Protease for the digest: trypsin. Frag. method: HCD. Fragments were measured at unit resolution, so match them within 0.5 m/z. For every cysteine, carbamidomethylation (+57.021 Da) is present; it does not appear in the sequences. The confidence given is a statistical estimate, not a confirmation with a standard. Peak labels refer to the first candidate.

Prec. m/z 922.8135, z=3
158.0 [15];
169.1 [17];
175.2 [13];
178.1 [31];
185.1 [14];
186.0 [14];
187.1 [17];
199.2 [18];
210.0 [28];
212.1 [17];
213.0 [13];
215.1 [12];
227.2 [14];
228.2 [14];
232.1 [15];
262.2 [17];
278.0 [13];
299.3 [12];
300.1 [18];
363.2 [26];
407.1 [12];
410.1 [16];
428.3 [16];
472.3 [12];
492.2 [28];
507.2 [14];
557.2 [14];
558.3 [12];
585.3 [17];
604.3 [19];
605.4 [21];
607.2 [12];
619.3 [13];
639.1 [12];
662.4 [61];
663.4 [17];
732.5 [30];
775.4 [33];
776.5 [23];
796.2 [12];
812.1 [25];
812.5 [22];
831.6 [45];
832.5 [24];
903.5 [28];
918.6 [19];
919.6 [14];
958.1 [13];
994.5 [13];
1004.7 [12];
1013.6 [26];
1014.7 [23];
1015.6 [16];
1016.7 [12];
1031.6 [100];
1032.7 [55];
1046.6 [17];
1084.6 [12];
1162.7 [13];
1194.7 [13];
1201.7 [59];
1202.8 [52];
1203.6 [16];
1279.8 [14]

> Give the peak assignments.
175.2 y1 | 232.1 y2 | 363.2 y3 | 492.2 y4 | 605.4 y5 | 662.4 y6 | 775.4 y7 | 903.5 y8 | 1201.7 y11 | 472.3 b5 | 619.3 b6 | 732.5 b7 | 831.6 b8 | 918.6 b9 | 1194.7 b11 | 812.1 b15++ | 215.1 y2-NH3 | 169.1 b2-NH3 | 1013.6 b10-H2O or y9-H2O | 1031.6 y9 or b10 | 663.4 y6 iso1 | 832.5 b8 iso1 | 919.6 b9 iso1

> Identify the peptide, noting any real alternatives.
KGSQAFLVSIYNEQGIQQIGLEMGR
Probability: 0.99
Next best: -

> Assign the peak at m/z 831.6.
What appears at m/z 831.6 is b8, namely the first 8 residues (KGSQAFLV), charge 1+.

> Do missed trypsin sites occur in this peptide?
Uncut after K1; total 1.